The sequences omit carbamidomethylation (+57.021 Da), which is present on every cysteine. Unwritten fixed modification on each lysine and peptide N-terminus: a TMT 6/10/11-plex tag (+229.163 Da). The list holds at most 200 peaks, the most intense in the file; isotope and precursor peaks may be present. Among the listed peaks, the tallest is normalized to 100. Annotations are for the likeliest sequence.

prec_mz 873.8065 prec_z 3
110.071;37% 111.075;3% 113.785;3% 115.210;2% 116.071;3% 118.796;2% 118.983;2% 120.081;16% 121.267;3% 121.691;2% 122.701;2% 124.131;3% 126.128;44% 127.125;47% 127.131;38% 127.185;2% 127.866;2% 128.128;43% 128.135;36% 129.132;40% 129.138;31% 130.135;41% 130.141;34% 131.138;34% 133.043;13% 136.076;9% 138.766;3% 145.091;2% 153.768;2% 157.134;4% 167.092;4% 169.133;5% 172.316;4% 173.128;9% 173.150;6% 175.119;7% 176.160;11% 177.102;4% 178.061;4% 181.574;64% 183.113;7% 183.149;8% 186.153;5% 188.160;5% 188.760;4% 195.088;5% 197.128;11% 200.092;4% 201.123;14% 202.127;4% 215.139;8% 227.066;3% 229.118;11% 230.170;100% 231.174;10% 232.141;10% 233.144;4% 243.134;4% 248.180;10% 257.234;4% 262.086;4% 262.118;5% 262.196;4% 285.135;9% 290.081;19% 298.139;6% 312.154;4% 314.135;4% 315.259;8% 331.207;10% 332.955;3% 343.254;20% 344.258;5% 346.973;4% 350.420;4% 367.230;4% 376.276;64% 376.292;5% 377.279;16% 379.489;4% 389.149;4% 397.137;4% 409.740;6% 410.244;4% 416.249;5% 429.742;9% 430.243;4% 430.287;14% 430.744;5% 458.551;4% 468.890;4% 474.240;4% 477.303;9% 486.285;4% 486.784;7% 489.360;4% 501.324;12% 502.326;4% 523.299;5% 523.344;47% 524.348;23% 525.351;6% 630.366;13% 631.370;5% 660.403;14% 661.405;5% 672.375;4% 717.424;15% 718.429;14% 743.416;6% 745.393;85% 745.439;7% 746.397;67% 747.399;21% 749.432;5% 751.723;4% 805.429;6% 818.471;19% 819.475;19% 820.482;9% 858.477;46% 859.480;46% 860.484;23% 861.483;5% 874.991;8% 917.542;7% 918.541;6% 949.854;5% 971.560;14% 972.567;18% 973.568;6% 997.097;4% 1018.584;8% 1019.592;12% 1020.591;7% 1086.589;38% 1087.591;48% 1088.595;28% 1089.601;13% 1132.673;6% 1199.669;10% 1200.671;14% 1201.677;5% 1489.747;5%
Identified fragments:
230.170: cleaved tag
745.393: b5
746.397: b5 13C
376.276: y1
1087.591: b8 13C
523.344: y2
127.125: tag reporter
859.480: b6 13C
858.477: b6
126.128: tag reporter
128.128: tag reporter
130.135: tag reporter
129.132: tag reporter
1086.589: b8
127.131: tag reporter
110.071: Imm-H
128.135: tag reporter
130.141: tag reporter
131.138: tag reporter
129.138: tag reporter
1088.595: b8 13C2
860.484: b6 13C2
524.348: y2 13C
747.399: b5 13C2
343.254: b1
818.471: y5
819.475: y5 13C
290.081: internal-CE
120.081: Imm-F
377.279: y1 13C
717.424: y4
430.287: b2
660.403: y3
971.560: b7
201.123: internal-TV
1200.671: b9 13C
133.043: Imm-C(cam)
630.366: b4
1089.601: b8 13C3
501.324: b3
229.118: internal-DL
197.128: internal-LT-H2O
1199.669: b9
231.174: cleaved tag 13C
820.482: y5 13C2
173.128: internal-TV-CO
285.135: internal-HF
215.139: internal-LT
315.259: a1
1018.584: y7
183.113: internal-TV-H2O
917.542: y6
918.541: y6 13C
409.740: y5²⁺
525.351: y2 13C2
1201.677: b9 13C2
631.370: b4 13C
661.405: y3 13C
344.258: b1 13C
195.088: internal-GH
861.483: b6 13C3
262.086: internal-CE-CO
410.244: y5²⁺ 13C
202.127: internal-TV 13C
389.149: internal-DLC
502.326: b3 13C
167.092: internal-GH-CO
243.134: internal-EL
111.075: Imm-H 13C
Proposed sequence: ISAEDLIDLCELTVTGHFK
Assignment confidence: 99%
Calculated mass: 2618.4031 Da
Precursor error: -2.1 ppm
Explained intensity: 77%
Backbone bonds with an ion: 16 of 18
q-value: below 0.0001
Protein match: TBC domain-containing protein kinase-like protein (Tbck, Q8BM85)
Species: Mus musculus
Neutral mass: 2618.398 Da
Order not shown by the fragments: C10-L12

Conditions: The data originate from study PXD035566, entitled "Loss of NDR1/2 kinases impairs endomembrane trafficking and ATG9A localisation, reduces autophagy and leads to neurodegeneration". The biological source of the sample is Mus musculus. Conditions of this sample: strain: C57BL/6J background; material: hippocampus; time: postnatal day 20; extract: total proteome (phospho-enrichment flow-through), high-pH reversed-phase fraction; tmt mix: 5 control and 5 Ndr1/2 double knockout hippocampi; fraction: high-pH fraction 4. Protein cleavage by trypsin. The measurements used Orbitrap Eclipse as the mass spectrometer and HCD for fragmentation.